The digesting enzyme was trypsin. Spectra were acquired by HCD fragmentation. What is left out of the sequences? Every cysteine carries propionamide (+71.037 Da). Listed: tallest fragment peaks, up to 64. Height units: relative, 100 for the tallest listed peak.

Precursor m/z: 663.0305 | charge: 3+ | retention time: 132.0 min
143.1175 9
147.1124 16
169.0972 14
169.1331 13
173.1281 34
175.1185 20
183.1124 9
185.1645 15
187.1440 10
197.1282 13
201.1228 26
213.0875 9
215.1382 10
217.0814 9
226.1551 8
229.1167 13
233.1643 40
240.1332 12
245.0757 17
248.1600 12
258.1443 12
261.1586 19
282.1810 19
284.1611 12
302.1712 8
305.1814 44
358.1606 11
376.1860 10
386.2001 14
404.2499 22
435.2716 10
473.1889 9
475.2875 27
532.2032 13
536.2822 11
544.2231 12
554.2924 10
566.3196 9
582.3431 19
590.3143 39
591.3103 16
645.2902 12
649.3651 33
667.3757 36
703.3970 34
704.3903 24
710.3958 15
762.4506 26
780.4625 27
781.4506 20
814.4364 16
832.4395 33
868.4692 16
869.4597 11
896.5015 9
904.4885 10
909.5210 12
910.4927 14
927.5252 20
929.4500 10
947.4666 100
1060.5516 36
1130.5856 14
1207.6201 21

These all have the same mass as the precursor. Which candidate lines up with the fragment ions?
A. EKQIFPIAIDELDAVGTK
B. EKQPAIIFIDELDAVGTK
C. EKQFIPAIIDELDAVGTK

Candidate B: EKQPAIIFIDELDAVGTK.

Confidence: confident, 99%
Peak assignments: 947.4666 (y(9)), 305.1814 (y(3)), 233.1643 (internal IF-CO), 590.3143 (y(6)), 667.3757 (b(6)), 1060.5516 (y(10)), 703.3970 (y(7)), 649.3651 (b(6)-H2O), 832.4395 (y(8)), 475.2875 (y(5)), 780.4625 (b(7)), 201.1228 (internal ID-CO), 762.4506 (b(7)-H2O), 404.2499 (y(4)), 1207.6201 (y(11)), 927.5252 (b(8)), 261.1586 (internal IF), 282.1810 (internal PAI), 245.0757 (internal DE), 814.4364 (y(8)-H2O), 147.1124 (y(1)), 169.0972 (internal PA), 386.2001 (b(3)), 229.1167 (internal ID), 248.1600 (y(2)), 909.5210 (b(8)-H2O), 240.1332 (b(2)-H2O), 258.1443 (b(2)), 358.1606 (internal IDE), 536.2822 (b(5)-H2O), 554.2924 (b(5)), 929.4500 (y(9)-H2O), 376.1860 (internal FID), 217.0814 (internal DE-CO), 473.1889 (internal DELD)